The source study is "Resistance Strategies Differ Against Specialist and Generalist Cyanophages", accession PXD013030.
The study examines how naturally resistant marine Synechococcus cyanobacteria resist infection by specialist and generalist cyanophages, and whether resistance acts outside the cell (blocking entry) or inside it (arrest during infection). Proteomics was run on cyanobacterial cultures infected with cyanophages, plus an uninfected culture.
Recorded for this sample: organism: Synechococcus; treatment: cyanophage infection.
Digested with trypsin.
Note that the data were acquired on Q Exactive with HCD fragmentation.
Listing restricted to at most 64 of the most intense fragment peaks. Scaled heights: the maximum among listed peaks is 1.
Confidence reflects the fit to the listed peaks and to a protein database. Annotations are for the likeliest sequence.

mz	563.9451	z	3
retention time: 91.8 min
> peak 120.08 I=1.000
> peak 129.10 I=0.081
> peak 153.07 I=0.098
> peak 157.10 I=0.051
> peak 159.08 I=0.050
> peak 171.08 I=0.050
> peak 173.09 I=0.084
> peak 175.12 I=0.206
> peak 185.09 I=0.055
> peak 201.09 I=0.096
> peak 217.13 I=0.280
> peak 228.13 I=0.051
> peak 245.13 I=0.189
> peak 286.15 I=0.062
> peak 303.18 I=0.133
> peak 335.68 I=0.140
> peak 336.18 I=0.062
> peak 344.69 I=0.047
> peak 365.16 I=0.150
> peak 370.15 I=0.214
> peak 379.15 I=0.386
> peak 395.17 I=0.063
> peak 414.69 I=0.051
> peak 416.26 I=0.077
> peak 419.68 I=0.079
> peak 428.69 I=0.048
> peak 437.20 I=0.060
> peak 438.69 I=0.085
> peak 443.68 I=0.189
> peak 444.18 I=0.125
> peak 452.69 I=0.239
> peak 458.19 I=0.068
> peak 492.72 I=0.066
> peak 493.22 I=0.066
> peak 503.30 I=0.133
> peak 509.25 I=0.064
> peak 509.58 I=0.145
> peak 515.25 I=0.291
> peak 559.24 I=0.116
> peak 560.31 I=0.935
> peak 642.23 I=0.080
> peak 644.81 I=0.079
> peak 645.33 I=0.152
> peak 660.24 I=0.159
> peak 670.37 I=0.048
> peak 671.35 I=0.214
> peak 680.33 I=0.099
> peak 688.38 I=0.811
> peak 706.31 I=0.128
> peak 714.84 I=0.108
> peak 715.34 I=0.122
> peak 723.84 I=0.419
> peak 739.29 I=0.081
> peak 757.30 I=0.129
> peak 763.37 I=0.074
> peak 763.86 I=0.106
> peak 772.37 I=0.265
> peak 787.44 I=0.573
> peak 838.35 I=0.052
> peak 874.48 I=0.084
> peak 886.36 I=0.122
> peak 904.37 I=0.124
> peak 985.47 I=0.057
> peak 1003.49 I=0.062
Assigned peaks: -
Match: no reliable match